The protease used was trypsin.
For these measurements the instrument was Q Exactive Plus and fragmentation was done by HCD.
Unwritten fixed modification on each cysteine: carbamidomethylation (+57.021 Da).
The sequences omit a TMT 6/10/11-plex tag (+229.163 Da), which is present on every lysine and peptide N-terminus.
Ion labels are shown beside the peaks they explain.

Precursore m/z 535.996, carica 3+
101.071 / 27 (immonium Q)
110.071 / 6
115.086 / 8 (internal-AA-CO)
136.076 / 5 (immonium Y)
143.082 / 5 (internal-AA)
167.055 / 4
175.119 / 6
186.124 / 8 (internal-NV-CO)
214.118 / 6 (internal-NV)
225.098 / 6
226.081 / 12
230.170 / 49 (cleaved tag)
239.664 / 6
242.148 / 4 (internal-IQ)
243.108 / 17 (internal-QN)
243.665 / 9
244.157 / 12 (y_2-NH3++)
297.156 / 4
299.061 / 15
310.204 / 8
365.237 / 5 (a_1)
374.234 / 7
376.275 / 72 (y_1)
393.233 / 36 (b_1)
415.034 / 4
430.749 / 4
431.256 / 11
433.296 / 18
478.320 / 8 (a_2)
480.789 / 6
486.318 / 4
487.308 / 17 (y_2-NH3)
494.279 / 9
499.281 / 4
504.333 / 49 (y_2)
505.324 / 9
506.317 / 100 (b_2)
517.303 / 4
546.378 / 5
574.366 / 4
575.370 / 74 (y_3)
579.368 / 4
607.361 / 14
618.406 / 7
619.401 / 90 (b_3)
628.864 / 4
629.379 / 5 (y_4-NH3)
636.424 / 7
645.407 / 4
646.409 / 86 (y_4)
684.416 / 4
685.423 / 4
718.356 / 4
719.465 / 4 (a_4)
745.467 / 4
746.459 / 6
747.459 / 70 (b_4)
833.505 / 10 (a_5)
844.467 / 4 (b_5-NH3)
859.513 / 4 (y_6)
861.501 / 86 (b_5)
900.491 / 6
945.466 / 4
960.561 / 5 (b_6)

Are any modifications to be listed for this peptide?
Nope.

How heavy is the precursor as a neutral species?
By the relation M = (m/z − 1.00728) × 3, M is 1604.966 Da.

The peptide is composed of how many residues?
The peptide is 10 residues long.

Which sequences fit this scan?
YIIQNVAAQK
Match confidence: almost certain

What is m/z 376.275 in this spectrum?
The peak at m/z 376.275 is y_1: the last residue (K), charge 1+.

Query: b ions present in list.
b1, b2, b3, b4, b5 and b6.